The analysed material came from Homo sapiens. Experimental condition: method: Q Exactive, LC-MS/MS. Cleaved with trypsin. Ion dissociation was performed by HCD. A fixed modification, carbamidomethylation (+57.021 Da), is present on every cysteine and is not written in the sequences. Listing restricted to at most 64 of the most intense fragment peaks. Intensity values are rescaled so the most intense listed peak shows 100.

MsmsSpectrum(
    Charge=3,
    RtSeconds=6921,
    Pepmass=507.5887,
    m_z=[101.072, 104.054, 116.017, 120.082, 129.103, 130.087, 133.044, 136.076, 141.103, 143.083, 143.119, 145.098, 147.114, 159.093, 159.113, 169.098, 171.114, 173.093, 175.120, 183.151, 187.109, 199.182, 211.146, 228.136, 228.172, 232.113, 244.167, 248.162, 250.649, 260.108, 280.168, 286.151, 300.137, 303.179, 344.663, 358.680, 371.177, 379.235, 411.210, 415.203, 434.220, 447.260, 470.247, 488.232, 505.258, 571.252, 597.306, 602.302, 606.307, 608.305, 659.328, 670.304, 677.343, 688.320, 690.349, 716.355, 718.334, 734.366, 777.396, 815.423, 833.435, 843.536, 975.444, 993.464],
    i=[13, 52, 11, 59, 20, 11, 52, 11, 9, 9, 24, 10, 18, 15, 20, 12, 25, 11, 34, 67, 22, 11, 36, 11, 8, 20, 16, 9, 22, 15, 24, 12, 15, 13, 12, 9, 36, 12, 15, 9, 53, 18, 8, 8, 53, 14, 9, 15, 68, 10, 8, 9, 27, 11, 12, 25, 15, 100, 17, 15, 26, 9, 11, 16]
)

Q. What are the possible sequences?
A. VSMPICVGATAMQR
Posterior probability: 0.99
Competing matches: -

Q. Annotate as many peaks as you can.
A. 175.120 -> y1, 303.179 -> y2, 434.220 -> y3, 505.258 -> y4, 606.307 -> y5, 677.343 -> y6, 734.366 -> y7, 833.435 -> y8, 993.464 -> y9, 602.302 -> y11 2+, 187.109 -> b2, 415.203 -> b4, 688.320 -> b6, 286.151 -> y2-NH3, 488.232 -> y4-NH3, 659.328 -> y6-H2O, 716.355 -> y7-H2O, 358.680 -> y7-H2O 2+, 815.423 -> y8-H2O, 169.098 -> b2-H2O, 300.137 -> b3-H2O, 670.304 -> b6-H2O, 159.113 -> a2, 145.098 -> int. AT-CO, 173.093 -> int. AT, 183.151 -> int. PI-CO, 211.146 -> int. PI, 228.136 -> int. VGA, 232.113 -> int. CV-CO, 260.108 -> int. CV, 371.177 -> int. PIC, 470.247 -> int. PICV, 101.072 -> immonium Q, 104.054 -> immonium M, 133.044 -> immonium C(cam)